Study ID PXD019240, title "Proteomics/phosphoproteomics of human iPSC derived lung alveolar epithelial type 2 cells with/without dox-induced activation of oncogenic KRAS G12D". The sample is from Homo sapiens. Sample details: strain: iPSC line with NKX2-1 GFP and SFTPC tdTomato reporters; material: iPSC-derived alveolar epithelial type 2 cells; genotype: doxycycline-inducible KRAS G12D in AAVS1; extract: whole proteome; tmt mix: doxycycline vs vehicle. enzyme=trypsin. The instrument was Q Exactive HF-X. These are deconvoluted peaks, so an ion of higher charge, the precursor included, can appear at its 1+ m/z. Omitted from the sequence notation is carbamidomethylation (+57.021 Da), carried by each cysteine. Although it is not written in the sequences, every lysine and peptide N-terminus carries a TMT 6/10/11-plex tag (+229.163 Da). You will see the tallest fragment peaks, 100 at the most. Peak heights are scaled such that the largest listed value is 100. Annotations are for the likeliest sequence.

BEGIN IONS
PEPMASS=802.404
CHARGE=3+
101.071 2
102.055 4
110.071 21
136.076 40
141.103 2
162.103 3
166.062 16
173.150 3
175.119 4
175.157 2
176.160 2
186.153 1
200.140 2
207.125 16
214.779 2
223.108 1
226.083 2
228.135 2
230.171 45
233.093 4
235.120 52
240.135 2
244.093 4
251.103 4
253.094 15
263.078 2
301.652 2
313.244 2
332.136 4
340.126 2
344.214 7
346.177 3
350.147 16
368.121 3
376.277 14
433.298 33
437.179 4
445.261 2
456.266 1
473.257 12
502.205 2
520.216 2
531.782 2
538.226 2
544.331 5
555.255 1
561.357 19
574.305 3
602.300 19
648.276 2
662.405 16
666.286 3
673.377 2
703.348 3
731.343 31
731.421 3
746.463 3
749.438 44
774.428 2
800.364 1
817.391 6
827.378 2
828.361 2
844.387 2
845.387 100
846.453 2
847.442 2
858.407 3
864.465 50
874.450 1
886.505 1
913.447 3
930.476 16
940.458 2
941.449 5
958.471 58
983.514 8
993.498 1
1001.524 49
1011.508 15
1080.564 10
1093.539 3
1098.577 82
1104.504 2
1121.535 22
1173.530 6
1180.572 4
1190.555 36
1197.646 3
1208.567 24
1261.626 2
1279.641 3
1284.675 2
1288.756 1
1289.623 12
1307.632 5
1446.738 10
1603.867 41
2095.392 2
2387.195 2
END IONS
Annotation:
y1: 376.277
y2: 433.298
y3: 561.357
y4: 662.405
y5: 749.438
y6: 864.465
y7: 1001.524
y8: 1098.577
y9: 1197.646
y10: 1284.675
b1: 344.214
b2: 473.257
b3: 602.300
b4: 731.343
b5: 845.387
b6: 958.471
b7: 1121.535
b8: 1208.567
b9: 1307.632
y3-NH3: 544.331
y5-H2O: 731.421
y6-H2O: 846.453
y6-NH3: 847.442
y7-H2O: 983.514
y8-H2O: 1080.564
b5-H2O: 827.378
b5-NH3: 828.361
b6-H2O: 940.458
b6-NH3: 941.449
b7-NH3: 1104.504
b8-H2O: 1190.555
b9-H2O: 1289.623
a2: 445.261
a3: 574.305
a4: 703.348
a5: 817.391
a6: 930.476
a7: 1093.539
a8: 1180.572
a9: 1279.641
int(NI-CO): 200.140
int(PH-CO): 207.125
int(YS-CO): 223.108
int(EN-H2O): 226.083
int(NI): 228.135
int(YS-H2O): 233.093
int(PH): 235.120
int(EN): 244.093
int(YS): 251.103
int(HD): 253.094
int(HDS): 340.126
int(PHD): 350.147
int(PHDS): 437.179
int(PHDST): 538.226
int(PHDSTQ): 666.286
immonium Q: 101.071
immonium E: 102.055
immonium H: 110.071
immonium Y: 136.076
cleaved tag: 230.171
Shortlist:
1) NEEENIYSVPHDSTQGK [firm]
PTMs: only the fixed ones | Calculated monoisotopic mass: 2404.1912 Da | Bonds covered: 16 of 16 | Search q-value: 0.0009 | Species: Homo sapiens | Neutral mass: 2404.190 Da | Stretches of unproven order: none